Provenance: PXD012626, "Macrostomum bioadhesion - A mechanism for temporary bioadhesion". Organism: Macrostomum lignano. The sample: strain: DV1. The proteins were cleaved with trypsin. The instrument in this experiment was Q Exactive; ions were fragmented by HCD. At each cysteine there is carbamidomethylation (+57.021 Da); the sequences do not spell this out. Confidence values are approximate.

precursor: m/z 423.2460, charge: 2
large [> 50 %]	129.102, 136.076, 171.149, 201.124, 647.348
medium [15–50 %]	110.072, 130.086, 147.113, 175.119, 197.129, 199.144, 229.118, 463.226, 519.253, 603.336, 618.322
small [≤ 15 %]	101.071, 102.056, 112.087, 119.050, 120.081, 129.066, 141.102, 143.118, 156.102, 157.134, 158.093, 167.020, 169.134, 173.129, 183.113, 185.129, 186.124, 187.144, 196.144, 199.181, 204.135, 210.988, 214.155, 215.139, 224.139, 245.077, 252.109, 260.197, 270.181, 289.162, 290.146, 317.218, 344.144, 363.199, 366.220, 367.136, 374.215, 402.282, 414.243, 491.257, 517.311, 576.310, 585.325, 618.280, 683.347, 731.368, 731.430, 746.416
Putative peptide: VVALSNSR (almost certain, 99%)
Mods: none
Calculated monoisotopic mass: 844.4767 Da
Error: +0.9 ppm
Stretches of unproven order: S5-S7
Interpreted peaks: y6 (647.348); a2 (171.149); y1 (175.119); b2 (199.144); y4 (463.226); y5 (576.310); y1-NH3 (158.093); prec-H2O²⁺ (414.243); y7 (746.416); Imm-R-NH3 (112.087); b3 (270.181)